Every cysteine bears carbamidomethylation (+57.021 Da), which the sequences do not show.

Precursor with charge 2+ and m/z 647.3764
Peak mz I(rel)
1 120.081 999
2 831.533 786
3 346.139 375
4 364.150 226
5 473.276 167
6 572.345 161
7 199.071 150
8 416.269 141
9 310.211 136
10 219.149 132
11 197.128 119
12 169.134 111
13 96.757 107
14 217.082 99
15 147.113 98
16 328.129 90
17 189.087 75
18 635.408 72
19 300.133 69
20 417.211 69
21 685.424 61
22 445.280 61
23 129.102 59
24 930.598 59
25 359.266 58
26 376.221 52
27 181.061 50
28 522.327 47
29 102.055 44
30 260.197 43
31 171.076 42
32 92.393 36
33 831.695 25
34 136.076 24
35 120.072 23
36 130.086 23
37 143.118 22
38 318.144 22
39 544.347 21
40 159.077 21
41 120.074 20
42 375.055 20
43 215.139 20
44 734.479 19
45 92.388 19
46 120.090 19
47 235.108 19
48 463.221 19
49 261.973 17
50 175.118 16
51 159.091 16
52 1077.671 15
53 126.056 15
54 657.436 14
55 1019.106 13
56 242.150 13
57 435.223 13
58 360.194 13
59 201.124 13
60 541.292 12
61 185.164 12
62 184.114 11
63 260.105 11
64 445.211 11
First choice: ESFVPVLYVIK (almost certain, 99%)
Modified residues: none; Precursor mass error: +0.2 ppm; Explained intensity: 80%; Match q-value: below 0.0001; Source protein: aldehyde dehydrogenase (NAD(+)) (TRIADDRAFT_35608, B3RRD4); Location: 396-406; Observed mass: 1292.738 Da
Peak identities: a1+ at 102.055, Imm-F at 120.081, y1-H2O+ at 129.102, y1-NH3+ at 130.086, Imm-Y at 136.076, y1+ at 147.113, internal-VP-CO at 169.134, a2+ at 189.087, internal-VP at 197.128, b2-H2O+ at 199.071, b2+ at 217.082, internal-SF at 235.108, y2+ at 260.197, internal-PVL at 310.211, b3-H2O+ at 346.139, y3+ at 359.266, b3+ at 364.150, internal-VLY at 376.221, y7++ at 416.269, a4+ at 435.223, b4-H2O+ at 445.211, b4+ at 463.221, internal-PVLY at 473.276, y4+ at 522.327, internal-PVLYV at 572.345, y5+ at 635.408, internal-PVLYVI at 685.424, y6+ at 734.479, y7+ at 831.533, y8+ at 930.598, y9+ at 1077.671

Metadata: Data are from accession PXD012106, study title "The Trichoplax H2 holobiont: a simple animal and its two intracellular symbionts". The sample was prepared from Trichoplax sp. H2. The digestion used trypsin. The measurements used Q Exactive as the mass spectrometer and HCD for fragmentation.